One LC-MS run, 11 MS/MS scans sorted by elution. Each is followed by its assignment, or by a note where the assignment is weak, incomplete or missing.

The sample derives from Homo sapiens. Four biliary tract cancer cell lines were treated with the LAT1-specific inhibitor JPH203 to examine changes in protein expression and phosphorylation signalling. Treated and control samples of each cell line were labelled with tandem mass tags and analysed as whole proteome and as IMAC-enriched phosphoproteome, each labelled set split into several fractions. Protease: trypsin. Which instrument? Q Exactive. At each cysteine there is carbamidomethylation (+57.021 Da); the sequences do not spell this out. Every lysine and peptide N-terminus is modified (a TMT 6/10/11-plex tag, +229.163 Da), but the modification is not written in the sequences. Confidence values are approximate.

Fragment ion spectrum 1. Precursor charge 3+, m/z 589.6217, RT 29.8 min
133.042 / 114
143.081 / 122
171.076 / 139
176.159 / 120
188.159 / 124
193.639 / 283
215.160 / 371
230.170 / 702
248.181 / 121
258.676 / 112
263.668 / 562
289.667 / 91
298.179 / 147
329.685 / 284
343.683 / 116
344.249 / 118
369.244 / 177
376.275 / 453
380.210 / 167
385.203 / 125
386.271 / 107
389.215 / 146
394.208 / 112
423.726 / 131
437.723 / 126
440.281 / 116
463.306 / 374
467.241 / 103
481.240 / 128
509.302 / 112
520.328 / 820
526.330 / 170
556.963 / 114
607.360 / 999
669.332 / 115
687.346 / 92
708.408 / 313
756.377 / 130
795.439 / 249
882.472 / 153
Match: RAS[Phospho]CTSSTSGSK, 99%
Theoretical neutral mass: 1765.8436 Da
Precursor error: -0.2 ppm
Share of listed intensity explained: 68%
From protein: Glycogen [starch] synthase, muscle (GYS1, P13807)
Neutral mass: 1765.843 Da
Fragment assignments:
133.042 / 114 <imm(C(cam))>
143.081 / 122 <?>
171.076 / 139 <?>
176.159 / 120 <?>
188.159 / 124 <?>
193.639 / 283 <b1^2>
215.160 / 371 <?>
230.170 / 702 <tag ion>
248.181 / 121 <?>
258.676 / 112 <?>
263.668 / 562 <b3-H3PO4^2>
289.667 / 91 <?>
298.179 / 147 <?>
329.685 / 284 <?>
343.683 / 116 <b4-H3PO4^2>
344.249 / 118 <?>
369.244 / 177 <?>
376.275 / 453 <y1>
380.210 / 167 <?>
385.203 / 125 <?>
386.271 / 107 <b1>
389.215 / 146 <y6-H2O^2>
394.208 / 112 <b5-H3PO4^2>
423.726 / 131 <?>
437.723 / 126 <b6-H3PO4^2>
440.281 / 116 <b2-NH3>
463.306 / 374 <y2>
467.241 / 103 <?>
481.240 / 128 <b7-H3PO4^2>
509.302 / 112 <?>
520.328 / 820 <y3>
526.330 / 170 <b3-H3PO4>
556.963 / 114 <p-H3PO4^3>
607.360 / 999 <y4>
669.332 / 115 <?>
687.346 / 92 <?>
708.408 / 313 <y5>
756.377 / 130 <?>
795.439 / 249 <y6>
882.472 / 153 <y7>

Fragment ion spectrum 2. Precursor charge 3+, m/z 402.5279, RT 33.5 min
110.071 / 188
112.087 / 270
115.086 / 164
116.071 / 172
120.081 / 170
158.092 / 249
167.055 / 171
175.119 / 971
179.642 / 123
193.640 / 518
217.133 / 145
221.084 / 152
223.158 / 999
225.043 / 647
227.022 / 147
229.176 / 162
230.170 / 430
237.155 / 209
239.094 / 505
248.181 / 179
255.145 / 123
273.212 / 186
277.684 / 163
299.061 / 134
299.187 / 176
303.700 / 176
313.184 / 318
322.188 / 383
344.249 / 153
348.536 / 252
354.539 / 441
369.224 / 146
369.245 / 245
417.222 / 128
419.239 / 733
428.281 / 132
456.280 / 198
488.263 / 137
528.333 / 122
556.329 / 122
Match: RSM[Oxidation]S[Phospho]PFR, 99%
Theoretical neutral mass: 1204.5627 Da
Precursor error: -0.7 ppm
Share of listed intensity explained: 39%
From protein: Membrane-associated tyrosine- and threonine-specific cdc2-inhibitory kinase (PKMYT1, Q99640)
Neutral mass: 1204.562 Da
Fragment assignments:
110.071 / 188 <?>
112.087 / 270 <imm(R-NH3)>
115.086 / 164 <?>
116.071 / 172 <?>
120.081 / 170 <imm(F)>
158.092 / 249 <y1-NH3>
167.055 / 171 <?>
175.119 / 971 <y1>
179.642 / 123 <?>
193.640 / 518 <b1^2>
217.133 / 145 <?>
221.084 / 152 <?>
223.158 / 999 <?>
225.043 / 647 <?>
227.022 / 147 <?>
229.176 / 162 <?>
230.170 / 430 <tag ion>
237.155 / 209 <b2^2>
239.094 / 505 <?>
248.181 / 179 <?>
255.145 / 123 <?>
273.212 / 186 <?>
277.684 / 163 <?>
299.061 / 134 <?>
299.187 / 176 <?>
303.700 / 176 <?>
313.184 / 318 <?>
322.188 / 383 <y2>
344.249 / 153 <?>
348.536 / 252 <?>
354.539 / 441 <?>
369.224 / 146 <?>
369.245 / 245 <?>
417.222 / 128 <?>
419.239 / 733 <y3>
428.281 / 132 <?>
456.280 / 198 <b2-NH3>
488.263 / 137 <y4-H3PO4>
528.333 / 122 <?>
556.329 / 122 <?>

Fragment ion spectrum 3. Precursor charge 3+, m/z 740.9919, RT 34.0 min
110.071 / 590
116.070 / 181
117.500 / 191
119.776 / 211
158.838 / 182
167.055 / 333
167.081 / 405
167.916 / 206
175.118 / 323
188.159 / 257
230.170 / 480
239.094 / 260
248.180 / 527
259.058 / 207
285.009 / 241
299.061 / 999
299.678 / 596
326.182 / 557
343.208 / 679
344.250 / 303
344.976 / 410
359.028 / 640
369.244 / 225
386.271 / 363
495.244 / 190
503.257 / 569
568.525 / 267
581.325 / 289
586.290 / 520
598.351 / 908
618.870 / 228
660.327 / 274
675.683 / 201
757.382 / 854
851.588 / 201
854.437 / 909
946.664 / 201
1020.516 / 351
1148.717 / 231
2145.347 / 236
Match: RPDHSGGS[Phospho]PS[Phospho]PPTSEPAR, 80%; RPDHS[Phospho]GGSPS[Phospho]PPTSEPAR, 5%
The doubt is over which residue is modified.
From protein: Smad nuclear-interacting protein 1 (SNIP1, Q8TAD8)
Neutral mass: 2219.954 Da
Fragment assignments for the leading candidate:
110.071 / 590 <imm(H)>
116.070 / 181 <?>
117.500 / 191 <?>
119.776 / 211 <?>
158.838 / 182 <?>
167.055 / 333 <?>
167.081 / 405 <?>
167.916 / 206 <?>
175.118 / 323 <y1>
188.159 / 257 <?>
230.170 / 480 <tag ion>
239.094 / 260 <?>
248.180 / 527 <?>
259.058 / 207 <?>
285.009 / 241 <?>
299.061 / 999 <?>
299.678 / 596 <b3^2>
326.182 / 557 <y3-NH3>
343.208 / 679 <y3>
344.250 / 303 <?>
344.976 / 410 <?>
359.028 / 640 <?>
369.244 / 225 <?>
386.271 / 363 <b1>
495.244 / 190 <?>
503.257 / 569 <b8-H3PO4^2>
568.525 / 267 <?>
581.325 / 289 <b3-NH3>
586.290 / 520 <?>
598.351 / 908 <b3>
618.870 / 228 <?>
660.327 / 274 <y6>
675.683 / 201 <?>
757.382 / 854 <y7>
851.588 / 201 <?>
854.437 / 909 <y8>
946.664 / 201 <?>
1020.516 / 351 <y10-H3PO4>
1148.717 / 231 <?>
2145.347 / 236 <?>

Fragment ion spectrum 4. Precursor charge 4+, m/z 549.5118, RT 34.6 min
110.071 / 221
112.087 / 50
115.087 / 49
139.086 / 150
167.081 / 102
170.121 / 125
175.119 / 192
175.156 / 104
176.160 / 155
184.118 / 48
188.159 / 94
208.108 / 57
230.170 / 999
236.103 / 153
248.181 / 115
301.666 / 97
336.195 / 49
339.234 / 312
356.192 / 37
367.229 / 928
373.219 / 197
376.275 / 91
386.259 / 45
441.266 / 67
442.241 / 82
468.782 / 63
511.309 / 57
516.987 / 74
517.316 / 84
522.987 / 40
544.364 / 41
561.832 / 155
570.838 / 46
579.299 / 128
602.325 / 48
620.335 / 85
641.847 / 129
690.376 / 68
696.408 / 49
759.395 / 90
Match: HPSS[Phospho]PCSVKHS[Phospho]PTR, 85%; HPS[Phospho]SPCSVKHS[Phospho]PTR, 15%
The doubt is over which residue is modified.
Theoretical neutral mass: 2194.0161 Da
Precursor error: +0.9 ppm
Share of listed intensity explained: 66%
From protein: Bromodomain-containing protein 1 (BRD1, O95696)
Neutral mass: 2194.018 Da
Fragment assignments for the leading candidate:
110.071 / 221 <imm(H)>
112.087 / 50 <imm(R-NH3)>
115.087 / 49 <?>
139.086 / 150 <?>
167.081 / 102 <?>
170.121 / 125 <?>
175.119 / 192 <y1>
175.156 / 104 <?>
176.160 / 155 <?>
184.118 / 48 <b1^2>
188.159 / 94 <?>
208.108 / 57 <?>
230.170 / 999 <tag ion>
236.103 / 153 <?>
248.181 / 115 <?>
301.666 / 97 <?>
336.195 / 49 <?>
339.234 / 312 <a1>
356.192 / 37 <y3-NH3>
367.229 / 928 <b1>
373.219 / 197 <y3>
376.275 / 91 <?>
386.259 / 45 <?>
441.266 / 67 <?>
442.241 / 82 <y4-H3PO4>
468.782 / 63 <y6-H3PO4^2>
511.309 / 57 <?>
516.987 / 74 <?>
517.316 / 84 <?>
522.987 / 40 <?>
544.364 / 41 <internal-SVK>
561.832 / 155 <y8-H3PO4^2>
570.838 / 46 <?>
579.299 / 128 <y5-H3PO4>
602.325 / 48 <?>
620.335 / 85 <b4-H3PO4>
641.847 / 129 <y9-H3PO4^2>
690.376 / 68 <y10-H3PO4^2>
696.408 / 49 <?>
759.395 / 90 <?>

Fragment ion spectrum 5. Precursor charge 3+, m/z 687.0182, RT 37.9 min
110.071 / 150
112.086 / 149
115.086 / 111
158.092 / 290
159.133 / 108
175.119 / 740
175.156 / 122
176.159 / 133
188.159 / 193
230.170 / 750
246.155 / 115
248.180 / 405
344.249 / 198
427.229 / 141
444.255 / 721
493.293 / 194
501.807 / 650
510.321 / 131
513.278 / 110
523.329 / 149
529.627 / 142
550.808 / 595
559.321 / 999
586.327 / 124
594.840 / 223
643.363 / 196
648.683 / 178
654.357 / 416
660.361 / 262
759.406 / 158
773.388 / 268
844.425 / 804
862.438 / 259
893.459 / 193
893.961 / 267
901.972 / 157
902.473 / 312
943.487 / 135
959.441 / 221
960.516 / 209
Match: RKGSDDAPYS[Phospho]PTAR, 99%
Theoretical neutral mass: 2058.0301 Da
Precursor error: +1.3 ppm
Share of listed intensity explained: 65%
From protein: Lysine-specific demethylase PHF2 (PHF2, O75151)
Neutral mass: 2058.033 Da
Fragment assignments:
110.071 / 150 <?>
112.086 / 149 <imm(R-NH3)>
115.086 / 111 <?>
158.092 / 290 <y1-NH3>
159.133 / 108 <?>
175.119 / 740 <y1>
175.156 / 122 <?>
176.159 / 133 <?>
188.159 / 193 <?>
230.170 / 750 <tag ion>
246.155 / 115 <y2>
248.180 / 405 <?>
344.249 / 198 <?>
427.229 / 141 <y4-NH3>
444.255 / 721 <y4>
493.293 / 194 <b5-NH3^2>
501.807 / 650 <b5^2>
510.321 / 131 <?>
513.278 / 110 <y5-H3PO4>
523.329 / 149 <?>
529.627 / 142 <?>
550.808 / 595 <b6-NH3^2>
559.321 / 999 <b6^2>
586.327 / 124 <b7-NH3^2>
594.840 / 223 <b7^2>
643.363 / 196 <b8^2>
648.683 / 178 <?>
654.357 / 416 <p-H3PO4^3>
660.361 / 262 <?>
759.406 / 158 <b10-H3PO4^2>
773.388 / 268 <y7-H3PO4>
844.425 / 804 <y8-H3PO4>
862.438 / 259 <?>
893.459 / 193 <?>
893.961 / 267 <?>
901.972 / 157 <?>
902.473 / 312 <?>
943.487 / 135 <?>
959.441 / 221 <?>
960.516 / 209 <?>

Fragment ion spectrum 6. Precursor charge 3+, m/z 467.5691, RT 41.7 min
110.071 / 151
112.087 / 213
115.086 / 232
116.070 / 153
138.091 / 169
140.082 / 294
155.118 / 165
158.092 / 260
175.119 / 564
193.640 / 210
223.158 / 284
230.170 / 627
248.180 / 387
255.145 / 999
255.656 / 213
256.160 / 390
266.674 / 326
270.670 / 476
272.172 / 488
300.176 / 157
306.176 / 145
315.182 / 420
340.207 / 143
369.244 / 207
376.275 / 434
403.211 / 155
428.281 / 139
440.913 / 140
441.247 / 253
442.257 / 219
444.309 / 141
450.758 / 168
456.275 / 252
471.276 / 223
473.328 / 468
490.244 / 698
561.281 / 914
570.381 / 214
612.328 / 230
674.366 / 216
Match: RSSS[Phospho]IASMPR, 65%; RSS[Phospho]SIASMPR, 25%; RS[Phospho]SSIASMPR, 5%
The doubt is over which residue is modified.
From protein: RING finger protein 223 (RNF223, E7ERA6)
Neutral mass: 1399.685 Da
Fragment assignments for the leading candidate:
110.071 / 151 <?>
112.087 / 213 <imm(R-NH3)>
115.086 / 232 <?>
116.070 / 153 <?>
138.091 / 169 <?>
140.082 / 294 <?>
155.118 / 165 <?>
158.092 / 260 <y1-NH3>
175.119 / 564 <y1>
193.640 / 210 <b1^2>
223.158 / 284 <?>
230.170 / 627 <tag ion>
248.180 / 387 <?>
255.145 / 999 <y2-NH3>
255.656 / 213 <?>
256.160 / 390 <?>
266.674 / 326 <?>
270.670 / 476 <?>
272.172 / 488 <y2>
300.176 / 157 <?>
306.176 / 145 <?>
315.182 / 420 <b4-H3PO4^2>
340.207 / 143 <?>
369.244 / 207 <?>
376.275 / 434 <?>
403.211 / 155 <y3>
428.281 / 139 <?>
440.913 / 140 <?>
441.247 / 253 <?>
442.257 / 219 <?>
444.309 / 141 <?>
450.758 / 168 <b7-H3PO4^2>
456.275 / 252 <b2-NH3>
471.276 / 223 <?>
473.328 / 468 <?>
490.244 / 698 <y4>
561.281 / 914 <y5>
570.381 / 214 <?>
612.328 / 230 <?>
674.366 / 216 <y6>

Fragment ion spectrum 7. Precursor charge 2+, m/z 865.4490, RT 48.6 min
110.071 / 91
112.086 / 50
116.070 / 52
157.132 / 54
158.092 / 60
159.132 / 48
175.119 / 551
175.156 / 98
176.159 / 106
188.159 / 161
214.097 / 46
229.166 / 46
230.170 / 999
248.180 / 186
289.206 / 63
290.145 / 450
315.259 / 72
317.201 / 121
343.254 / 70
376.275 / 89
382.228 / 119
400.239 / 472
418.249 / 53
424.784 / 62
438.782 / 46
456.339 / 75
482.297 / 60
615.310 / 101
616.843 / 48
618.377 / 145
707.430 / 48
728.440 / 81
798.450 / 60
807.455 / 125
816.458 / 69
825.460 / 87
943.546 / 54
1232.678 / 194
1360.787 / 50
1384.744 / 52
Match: ST[Phospho]PYKPIDDR, 98%
Theoretical neutral mass: 1728.8853 Da
Precursor error: -1.1 ppm
Share of listed intensity explained: 62%
From protein: ATPase family gene 2 protein homolog A (AFG2A, Q8NB90)
Neutral mass: 1728.883 Da
Fragment assignments:
110.071 / 91 <?>
112.086 / 50 <imm(R-NH3)>
116.070 / 52 <?>
157.132 / 54 <?>
158.092 / 60 <y1-NH3>
159.132 / 48 <?>
175.119 / 551 <y1>
175.156 / 98 <?>
176.159 / 106 <?>
188.159 / 161 <?>
214.097 / 46 <?>
229.166 / 46 <?>
230.170 / 999 <tag ion>
248.180 / 186 <?>
289.206 / 63 <a1>
290.145 / 450 <y2>
315.259 / 72 <?>
317.201 / 121 <b1>
343.254 / 70 <?>
376.275 / 89 <?>
382.228 / 119 <?>
400.239 / 472 <b2-H3PO4>
418.249 / 53 <?>
424.784 / 62 <?>
438.782 / 46 <?>
456.339 / 75 <?>
482.297 / 60 <?>
615.310 / 101 <y5>
616.843 / 48 <y8^2>
618.377 / 145 <internal-PYK>
707.430 / 48 <?>
728.440 / 81 <?>
798.450 / 60 <?>
807.455 / 125 <?>
816.458 / 69 <p-H3PO4^2>
825.460 / 87 <?>
943.546 / 54 <internal-PYKPID>
1232.678 / 194 <y8>
1360.787 / 50 <?>
1384.744 / 52 <?>

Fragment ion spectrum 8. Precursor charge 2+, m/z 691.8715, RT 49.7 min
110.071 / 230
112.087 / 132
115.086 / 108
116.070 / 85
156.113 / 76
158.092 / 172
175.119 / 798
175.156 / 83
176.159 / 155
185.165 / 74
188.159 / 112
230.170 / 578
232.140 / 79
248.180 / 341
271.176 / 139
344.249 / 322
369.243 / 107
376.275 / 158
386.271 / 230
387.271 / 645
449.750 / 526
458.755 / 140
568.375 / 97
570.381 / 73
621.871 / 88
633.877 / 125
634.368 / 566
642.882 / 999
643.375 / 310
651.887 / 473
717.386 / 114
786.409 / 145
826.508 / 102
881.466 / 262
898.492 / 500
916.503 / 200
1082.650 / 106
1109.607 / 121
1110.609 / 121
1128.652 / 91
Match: RLS[Phospho]SQDVLR, 95%
Theoretical neutral mass: 1381.7282 Da
Precursor error: +0.2 ppm
Share of listed intensity explained: 52%
From protein: Histone acetyltransferase KAT6A (KAT6A, Q92794)
Neutral mass: 1381.728 Da
Fragment assignments:
110.071 / 230 <?>
112.087 / 132 <imm(R-NH3)>
115.086 / 108 <?>
116.070 / 85 <?>
156.113 / 76 <?>
158.092 / 172 <y1-NH3>
175.119 / 798 <y1>
175.156 / 83 <?>
176.159 / 155 <?>
185.165 / 74 <?>
188.159 / 112 <?>
230.170 / 578 <tag ion>
232.140 / 79 <?>
248.180 / 341 <?>
271.176 / 139 <y2-NH3>
344.249 / 322 <?>
369.243 / 107 <?>
376.275 / 158 <?>
386.271 / 230 <b1>
387.271 / 645 <y3>
449.750 / 526 <b6-H3PO4^2>
458.755 / 140 <?>
568.375 / 97 <b3-H3PO4>
570.381 / 73 <?>
621.871 / 88 <?>
633.877 / 125 <?>
634.368 / 566 <?>
642.882 / 999 <p-H3PO4^2>
643.375 / 310 <?>
651.887 / 473 <?>
717.386 / 114 <y6>
786.409 / 145 <y7-H3PO4>
826.508 / 102 <?>
881.466 / 262 <?>
898.492 / 500 <b6-H3PO4>
916.503 / 200 <?>
1082.650 / 106 <?>
1109.607 / 121 <?>
1110.609 / 121 <?>
1128.652 / 91 <?>

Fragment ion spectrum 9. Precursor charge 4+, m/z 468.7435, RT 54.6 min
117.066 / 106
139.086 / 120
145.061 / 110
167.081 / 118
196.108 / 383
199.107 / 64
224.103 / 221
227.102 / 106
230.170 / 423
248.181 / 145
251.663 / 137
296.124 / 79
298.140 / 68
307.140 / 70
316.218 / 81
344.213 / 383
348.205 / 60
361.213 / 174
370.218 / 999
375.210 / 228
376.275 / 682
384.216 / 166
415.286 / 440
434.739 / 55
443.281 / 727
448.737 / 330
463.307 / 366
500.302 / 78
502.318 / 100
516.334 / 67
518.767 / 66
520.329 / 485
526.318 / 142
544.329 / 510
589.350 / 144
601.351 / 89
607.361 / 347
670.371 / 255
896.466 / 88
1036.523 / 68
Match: GGVTGS[Phospho]PEASISGSK, 99%
Theoretical neutral mass: 1870.9443 Da
Precursor error: +0.3 ppm
Share of listed intensity explained: 64%
From protein: Neuroblast differentiation-associated protein AHNAK (AHNAK, Q09666)
Neutral mass: 1870.945 Da
Fragment assignments:
117.066 / 106 <internal-SG-CO>
139.086 / 120 <?>
145.061 / 110 <internal-SG>
167.081 / 118 <?>
196.108 / 383 <?>
199.107 / 64 <internal-PE-CO>
224.103 / 221 <?>
227.102 / 106 <internal-PE>
230.170 / 423 <tag ion>
248.181 / 145 <?>
251.663 / 137 <y3-H2O^2>
296.124 / 79 <?>
298.140 / 68 <internal-PEA>
307.140 / 70 <?>
316.218 / 81 <a2>
344.213 / 383 <b2>
348.205 / 60 <?>
361.213 / 174 <?>
370.218 / 999 <?>
375.210 / 228 <?>
376.275 / 682 <y1>
384.216 / 166 <?>
415.286 / 440 <a3>
434.739 / 55 <?>
443.281 / 727 <b3>
448.737 / 330 <?>
463.307 / 366 <y2>
500.302 / 78 <?>
502.318 / 100 <y3-H2O>
516.334 / 67 <a4>
518.767 / 66 <?>
520.329 / 485 <y3>
526.318 / 142 <b4-H2O>
544.329 / 510 <b4>
589.350 / 144 <y4-H2O>
601.351 / 89 <b5>
607.361 / 347 <y4>
670.371 / 255 <b6-H3PO4>
896.466 / 88 <b8-H3PO4>
1036.523 / 68 <?>

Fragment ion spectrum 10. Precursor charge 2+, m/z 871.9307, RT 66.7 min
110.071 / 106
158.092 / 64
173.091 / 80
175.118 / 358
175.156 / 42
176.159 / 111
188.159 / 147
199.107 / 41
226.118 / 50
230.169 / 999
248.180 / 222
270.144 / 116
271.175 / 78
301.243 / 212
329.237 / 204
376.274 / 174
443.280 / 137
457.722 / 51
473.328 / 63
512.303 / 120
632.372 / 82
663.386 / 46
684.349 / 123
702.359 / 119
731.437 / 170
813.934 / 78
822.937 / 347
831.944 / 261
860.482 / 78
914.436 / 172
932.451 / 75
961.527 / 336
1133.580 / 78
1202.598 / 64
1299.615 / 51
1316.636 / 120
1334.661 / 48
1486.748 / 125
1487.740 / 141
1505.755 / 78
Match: VNS[Phospho]GDTEVGSSLLR, 99%
Theoretical neutral mass: 1741.8450 Da
Precursor error: +1.0 ppm
Share of listed intensity explained: 63%
From protein: E3 ubiquitin-protein ligase MYCBP2 (MYCBP2, O75592)
Neutral mass: 1741.847 Da
Fragment assignments:
110.071 / 106 <?>
158.092 / 64 <y1-NH3>
173.091 / 80 <?>
175.118 / 358 <y1>
175.156 / 42 <?>
176.159 / 111 <?>
188.159 / 147 <?>
199.107 / 41 <?>
226.118 / 50 <?>
230.169 / 999 <tag ion>
248.180 / 222 <?>
270.144 / 116 <?>
271.175 / 78 <y2-NH3>
301.243 / 212 <a1>
329.237 / 204 <b1>
376.274 / 174 <?>
443.280 / 137 <b2>
457.722 / 51 <?>
473.328 / 63 <?>
512.303 / 120 <b3-H3PO4>
632.372 / 82 <y6>
663.386 / 46 <?>
684.349 / 123 <b5-H3PO4>
702.359 / 119 <?>
731.437 / 170 <y7>
813.934 / 78 <?>
822.937 / 347 <p-H3PO4^2>
831.944 / 261 <?>
860.482 / 78 <y8>
914.436 / 172 <b7-H3PO4>
932.451 / 75 <?>
961.527 / 336 <y9>
1133.580 / 78 <y11>
1202.598 / 64 <y12-H3PO4>
1299.615 / 51 <?>
1316.636 / 120 <y13-H3PO4>
1334.661 / 48 <?>
1486.748 / 125 <?>
1487.740 / 141 <?>
1505.755 / 78 <?>

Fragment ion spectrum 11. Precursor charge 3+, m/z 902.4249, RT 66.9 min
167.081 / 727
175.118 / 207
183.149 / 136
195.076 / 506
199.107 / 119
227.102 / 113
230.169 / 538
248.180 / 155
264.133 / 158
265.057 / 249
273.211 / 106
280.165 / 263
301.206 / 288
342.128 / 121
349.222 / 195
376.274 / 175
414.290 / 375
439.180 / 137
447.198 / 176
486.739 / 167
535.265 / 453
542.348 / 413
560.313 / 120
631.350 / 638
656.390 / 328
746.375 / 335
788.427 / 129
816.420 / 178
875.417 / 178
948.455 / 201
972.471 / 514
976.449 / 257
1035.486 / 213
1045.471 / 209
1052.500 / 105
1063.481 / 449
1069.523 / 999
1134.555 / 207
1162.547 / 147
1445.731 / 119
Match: ALQNCCSVPS[Phospho]PLPPEDAGTGGLR, 99%
Theoretical neutral mass: 2704.2553 Da
Precursor error: -0.9 ppm
Share of listed intensity explained: 78%
From protein: Phostensin (PPP1R18, Q6NYC8)
Neutral mass: 2704.253 Da
Fragment assignments:
167.081 / 727 <?>
175.118 / 207 <y1>
183.149 / 136 <?>
195.076 / 506 <?>
199.107 / 119 <internal-PE-CO>
227.102 / 113 <internal-PE>
230.169 / 538 <tag ion>
248.180 / 155 <?>
264.133 / 158 <?>
265.057 / 249 <internal-PS[Phospho]>
273.211 / 106 <a1>
280.165 / 263 <?>
301.206 / 288 <b1>
342.128 / 121 <internal-PED>
349.222 / 195 <?>
376.274 / 175 <?>
414.290 / 375 <b2>
439.180 / 137 <internal-PPED>
447.198 / 176 <?>
486.739 / 167 <y10^2>
535.265 / 453 <y11^2>
542.348 / 413 <b3>
560.313 / 120 <y6>
631.350 / 638 <y7>
656.390 / 328 <b4>
746.375 / 335 <y8>
788.427 / 129 <a5>
816.420 / 178 <b5>
875.417 / 178 <y9>
948.455 / 201 <a6>
972.471 / 514 <y10>
976.449 / 257 <b6>
1035.486 / 213 <a7>
1045.471 / 209 <b7-H2O>
1052.500 / 105 <y11-NH3>
1063.481 / 449 <b7>
1069.523 / 999 <y11>
1134.555 / 207 <a8>
1162.547 / 147 <b8>
1445.731 / 119 <y15-H3PO4>